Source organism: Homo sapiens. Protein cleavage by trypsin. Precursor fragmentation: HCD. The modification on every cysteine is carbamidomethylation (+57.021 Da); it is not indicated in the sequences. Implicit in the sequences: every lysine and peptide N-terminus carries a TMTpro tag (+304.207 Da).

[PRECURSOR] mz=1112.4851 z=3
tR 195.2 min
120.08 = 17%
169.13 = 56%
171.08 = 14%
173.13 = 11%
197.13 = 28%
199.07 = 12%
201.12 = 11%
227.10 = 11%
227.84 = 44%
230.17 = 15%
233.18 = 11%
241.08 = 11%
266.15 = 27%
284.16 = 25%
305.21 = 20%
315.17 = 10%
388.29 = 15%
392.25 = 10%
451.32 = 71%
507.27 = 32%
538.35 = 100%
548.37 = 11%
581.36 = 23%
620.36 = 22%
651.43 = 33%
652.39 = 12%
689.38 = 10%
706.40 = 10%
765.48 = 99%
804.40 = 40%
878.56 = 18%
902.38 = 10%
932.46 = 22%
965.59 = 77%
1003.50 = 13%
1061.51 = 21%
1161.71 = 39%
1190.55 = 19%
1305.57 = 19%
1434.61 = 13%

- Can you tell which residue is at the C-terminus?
  K (lysine).

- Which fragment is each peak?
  [(169.13, "PV-CO internal"), (173.13, "SI-CO internal"), (197.13, "PV internal"), (201.12, "SI internal"), (266.15, "PVS-H2O internal"), (284.16, "PVS internal"), (305.21, "intact tag"), (315.17, "SIN internal"), (392.25, "b_1+"), (451.32, "y_1+"), (507.27, "b_2+"), (538.35, "y_2+"), (581.36, "y_8++"), (620.36, "b_3+"), (651.43, "y_3+"), (689.38, "b_4-H3PO4+"), (765.48, "y_4+"), (804.40, "b_5-H3PO4+"), (878.56, "y_5+"), (902.38, "b_5+"), (932.46, "b_6-H3PO4+"), (965.59, "y_6+"), (1061.51, "b_7-H3PO4+"), (1161.71, "y_8+"), (1190.55, "b_8-H3PO4+"), (1305.57, "b_9-H3PO4+"), (1434.61, "b_10-H3PO4+")]

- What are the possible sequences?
  1) SDIS[Phospho]DQEEDEES[Phospho]EGCPVSINLSK	0.99

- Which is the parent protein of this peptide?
  Pericentriolar material 1 protein (PCM1, Q15154), residues 1765 to 1787.